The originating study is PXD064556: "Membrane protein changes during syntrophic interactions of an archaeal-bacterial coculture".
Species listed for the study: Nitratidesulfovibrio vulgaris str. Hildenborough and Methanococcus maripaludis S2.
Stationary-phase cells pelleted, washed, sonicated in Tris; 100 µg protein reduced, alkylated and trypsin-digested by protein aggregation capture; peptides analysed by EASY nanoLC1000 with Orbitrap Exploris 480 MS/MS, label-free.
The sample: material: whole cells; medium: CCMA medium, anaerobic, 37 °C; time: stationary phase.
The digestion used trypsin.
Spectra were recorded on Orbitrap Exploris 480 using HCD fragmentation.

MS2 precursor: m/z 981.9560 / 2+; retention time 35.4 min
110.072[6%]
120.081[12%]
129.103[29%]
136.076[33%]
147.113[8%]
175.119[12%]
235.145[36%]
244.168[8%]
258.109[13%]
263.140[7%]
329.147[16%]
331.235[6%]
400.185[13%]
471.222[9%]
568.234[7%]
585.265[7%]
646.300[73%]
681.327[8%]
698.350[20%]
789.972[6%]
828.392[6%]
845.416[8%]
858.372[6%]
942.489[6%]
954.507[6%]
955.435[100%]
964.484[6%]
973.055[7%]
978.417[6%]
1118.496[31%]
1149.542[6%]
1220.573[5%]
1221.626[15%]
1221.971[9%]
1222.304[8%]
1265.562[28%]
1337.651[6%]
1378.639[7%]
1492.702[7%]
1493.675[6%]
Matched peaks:
175.119	y1
646.300	y6
858.372	y8
955.435	y9
1118.496	y10
1265.562	y11
1378.639	y12
1492.702	y13
258.109	b3
329.147	b4
400.185	b5
471.222	b6
585.265	b7
698.350	b8
845.416	b9
568.234	b7-NH3
681.327	b8-NH3
828.392	b9-NH3
120.081	imm F
136.076	imm Y
Putative IDs: {"DAAAAANLFYPPDPAGMDR": "secure, 99%"}
Formula: C86H127N23O28S
Calculated mass: 1961.8942 Da
Intensity explained: 69%
Bond coverage: 11 of 18
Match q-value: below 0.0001
Protein: Glycolate oxidase, subunit GlcD, putative (DVU_0390, Q72F25)
Neutral mass: 1961.897 Da